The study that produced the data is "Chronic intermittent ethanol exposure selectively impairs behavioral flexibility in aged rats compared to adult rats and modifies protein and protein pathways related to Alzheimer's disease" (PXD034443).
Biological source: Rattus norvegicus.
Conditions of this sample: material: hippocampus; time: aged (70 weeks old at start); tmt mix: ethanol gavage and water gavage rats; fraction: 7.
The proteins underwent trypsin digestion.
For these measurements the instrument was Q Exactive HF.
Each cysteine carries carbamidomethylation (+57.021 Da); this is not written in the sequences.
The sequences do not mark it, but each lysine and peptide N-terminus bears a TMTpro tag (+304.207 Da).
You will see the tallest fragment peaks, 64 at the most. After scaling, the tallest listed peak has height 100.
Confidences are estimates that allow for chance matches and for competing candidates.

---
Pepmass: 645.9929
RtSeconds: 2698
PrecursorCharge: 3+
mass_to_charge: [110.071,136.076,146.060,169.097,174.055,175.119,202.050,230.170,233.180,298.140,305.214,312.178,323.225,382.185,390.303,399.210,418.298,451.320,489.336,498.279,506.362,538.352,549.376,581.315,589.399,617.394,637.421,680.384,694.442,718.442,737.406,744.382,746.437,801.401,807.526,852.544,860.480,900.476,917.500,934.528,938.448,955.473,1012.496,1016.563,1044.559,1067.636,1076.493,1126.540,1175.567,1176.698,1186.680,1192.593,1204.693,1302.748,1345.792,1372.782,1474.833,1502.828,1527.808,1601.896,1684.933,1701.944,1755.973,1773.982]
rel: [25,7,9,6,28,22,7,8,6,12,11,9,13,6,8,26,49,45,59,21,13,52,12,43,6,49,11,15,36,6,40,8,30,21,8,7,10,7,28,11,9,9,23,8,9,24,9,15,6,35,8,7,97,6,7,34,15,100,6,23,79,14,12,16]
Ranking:
* LAQENGW[Dioxidation]GVM[Oxidation]VSHR	0.90
Molecular formula: C76[13C]7H131N23[15N]2O26S | Calculated mass: 1934.9593 Da | Bond coverage: 12 of 13 | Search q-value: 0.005 | Source protein: Gamma-enolase (Eno2, P07323) | Position in protein: 359-372 | Precursor neutral mass: 1934.957 Da | Order not fixed by the main ion series: V9-M10
Assignments: 110.071 = imm(H), 175.119 = y1, 305.214 = whole tag, 312.178 = y2, 382.185 = y3-NH3, 390.303 = a1, 399.210 = y3, 418.298 = b1, 489.336 = b2, 498.279 = y4, 581.315 = y5-CH4SO, 589.399 = a3, 617.394 = b3, 680.384 = y6-CH4SO, 718.442 = a4, 737.406 = y7-CH4SO, 744.382 = y6, 746.437 = b4, 801.401 = y7, 860.480 = b5, 900.476 = b6-NH3, 917.500 = b6, 955.473 = y8-CH4SO, 1012.496 = y9-CH4SO, 1076.493 = y9, 1126.540 = y10-CH4SO, 1175.567 = b8-NH3, 1192.593 = b8